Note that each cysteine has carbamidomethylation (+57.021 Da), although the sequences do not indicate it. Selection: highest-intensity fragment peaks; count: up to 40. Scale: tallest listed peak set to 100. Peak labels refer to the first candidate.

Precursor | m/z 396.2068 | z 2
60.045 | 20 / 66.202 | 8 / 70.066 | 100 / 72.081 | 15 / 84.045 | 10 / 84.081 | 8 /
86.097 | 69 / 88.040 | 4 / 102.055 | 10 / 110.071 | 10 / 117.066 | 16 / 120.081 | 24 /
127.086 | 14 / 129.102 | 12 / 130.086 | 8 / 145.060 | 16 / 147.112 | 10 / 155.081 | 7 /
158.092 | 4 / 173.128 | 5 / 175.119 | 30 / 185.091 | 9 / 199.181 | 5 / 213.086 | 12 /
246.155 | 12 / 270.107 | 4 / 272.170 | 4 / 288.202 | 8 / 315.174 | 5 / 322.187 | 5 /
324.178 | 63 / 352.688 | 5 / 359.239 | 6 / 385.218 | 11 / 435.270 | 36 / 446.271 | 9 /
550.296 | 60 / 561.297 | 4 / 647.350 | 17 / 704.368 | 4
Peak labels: 175.119 y1 +R, 288.202 y2 +L, 435.270 y3 +F, 550.296 y4 +D, 647.350 y5 +P, 324.178 y5²⁺, 704.368 y6 +G, 352.688 y6²⁺, 145.060 b2 +SG, 158.092 y1-NH3, 315.174 y5-H2O²⁺, 60.045 a1, 117.066 a2, 127.086 internal GP-CO, 155.081 internal GP, 185.091 internal PD-CO, 213.086 internal PD, 270.107 internal GPD, 70.066 P immonium, 86.097 L/I immonium, 88.040 D immonium, 120.081 F immonium
Peptide call: SGPDFLR, confident, 99%
PTMs: none
Calculated monoisotopic mass: 790.3974 Da
Matched intensity: 77%
Backbone bonds with an ion: 6 of 6
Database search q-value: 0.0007
Organism: Mus musculus
Precursor neutral mass: 790.399 Da
Order taken from the database: none

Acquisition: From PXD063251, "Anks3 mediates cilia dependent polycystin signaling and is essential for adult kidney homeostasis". Sample origin: Mus musculus. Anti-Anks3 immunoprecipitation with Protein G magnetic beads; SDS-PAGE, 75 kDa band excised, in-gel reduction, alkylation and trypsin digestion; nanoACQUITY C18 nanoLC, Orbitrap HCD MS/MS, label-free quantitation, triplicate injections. Sample details: strain: Pkd1 flox/flox; Pax8rtTA; TetOCre; material: primary kidney cell culture; extract: anti-Anks3 immunoprecipitate, 75 kDa gel band. Digestion protease: trypsin. The peptides were measured on Q Exactive Plus.